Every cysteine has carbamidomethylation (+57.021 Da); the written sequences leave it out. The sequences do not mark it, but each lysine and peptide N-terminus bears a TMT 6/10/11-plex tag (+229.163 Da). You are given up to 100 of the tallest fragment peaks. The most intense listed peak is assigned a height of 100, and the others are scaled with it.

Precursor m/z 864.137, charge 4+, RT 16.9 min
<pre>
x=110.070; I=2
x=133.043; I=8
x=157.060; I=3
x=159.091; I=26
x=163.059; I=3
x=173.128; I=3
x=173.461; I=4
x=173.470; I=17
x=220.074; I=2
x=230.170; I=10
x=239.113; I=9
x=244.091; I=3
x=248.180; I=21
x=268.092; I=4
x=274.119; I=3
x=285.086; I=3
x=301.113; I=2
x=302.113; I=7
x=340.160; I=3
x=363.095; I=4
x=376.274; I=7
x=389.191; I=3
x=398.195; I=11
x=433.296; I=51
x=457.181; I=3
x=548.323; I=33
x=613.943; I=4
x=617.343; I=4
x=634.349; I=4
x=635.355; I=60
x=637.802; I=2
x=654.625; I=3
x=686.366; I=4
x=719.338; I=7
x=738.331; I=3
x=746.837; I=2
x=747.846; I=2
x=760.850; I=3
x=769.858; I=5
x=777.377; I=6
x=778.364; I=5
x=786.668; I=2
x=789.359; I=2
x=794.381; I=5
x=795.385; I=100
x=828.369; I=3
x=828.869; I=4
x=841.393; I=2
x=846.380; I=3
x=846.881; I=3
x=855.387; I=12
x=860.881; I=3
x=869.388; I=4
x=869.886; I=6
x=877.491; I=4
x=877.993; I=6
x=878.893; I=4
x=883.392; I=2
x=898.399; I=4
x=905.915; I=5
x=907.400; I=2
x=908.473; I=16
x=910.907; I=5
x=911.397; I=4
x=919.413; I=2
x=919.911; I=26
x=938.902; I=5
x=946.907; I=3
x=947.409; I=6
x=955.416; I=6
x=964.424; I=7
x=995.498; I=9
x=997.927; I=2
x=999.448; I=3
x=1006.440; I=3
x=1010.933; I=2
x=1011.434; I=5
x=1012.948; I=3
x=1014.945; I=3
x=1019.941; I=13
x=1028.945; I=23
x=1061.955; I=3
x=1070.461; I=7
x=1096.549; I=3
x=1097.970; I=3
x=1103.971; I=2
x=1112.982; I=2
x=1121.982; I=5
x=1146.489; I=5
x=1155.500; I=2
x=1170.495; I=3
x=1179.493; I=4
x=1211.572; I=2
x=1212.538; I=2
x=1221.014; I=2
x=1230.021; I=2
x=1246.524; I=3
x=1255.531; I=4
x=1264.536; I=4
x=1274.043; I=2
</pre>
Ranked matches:
- W[Dioxidation]THTVSGSTNCYTGNEWDTSICSDGK - 0.75
Labelled peaks: y1 (376.274), y2 (433.296), y3 (548.323), y4 (635.355), y5 (795.385), y5(2+) (398.195), y6 (908.473), y7 (995.498), y8 (1096.549), y9 (1211.572), b11(2+) (746.837), b12(2+) (828.369), b13(2+) (878.893), b14(2+) (907.400), b15(2+) (964.424), b16(2+) (1028.945), b17(2+) (1121.982), b18(2+) (1179.493), b19(2+) (1230.021), y4-H2O (617.343), y5-H2O (777.377), y5-NH3 (778.364), y5-H2O(2+) (389.191), b11-NH3(2+) (738.331), b13-H2O(2+) (869.886), b14-H2O(2+) (898.399), b15-H2O(2+) (955.416), b16-H2O(2+) (1019.941), b17-H2O(2+) (1112.982), b18-H2O(2+) (1170.495), b19-H2O(2+) (1221.014), b20-H2O(2+) (1264.536), internal-TH (239.113), internal-NE (244.091), internal-IC (274.119), internal-GNE (301.113), internal-WD (302.113), internal-THT (340.160), internal-CSD (363.095), H immonium (110.070), C(cam) immonium (133.043), W immonium (159.091), intact tag (230.170), b12(2+) isotope (828.869)

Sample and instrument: The sample was sourced from Thermochaetoides thermophila. Sample details: strain: CGMCC 3.17990; material: mycelium; medium: CCM medium; time: 3 days growth; temperature: 30, 50 and 55 °C mixed in one TMT set; fraction: 14. The proteins had been digested by trypsin. Mass spectrometer Q Exactive Plus, fragmentation HCD.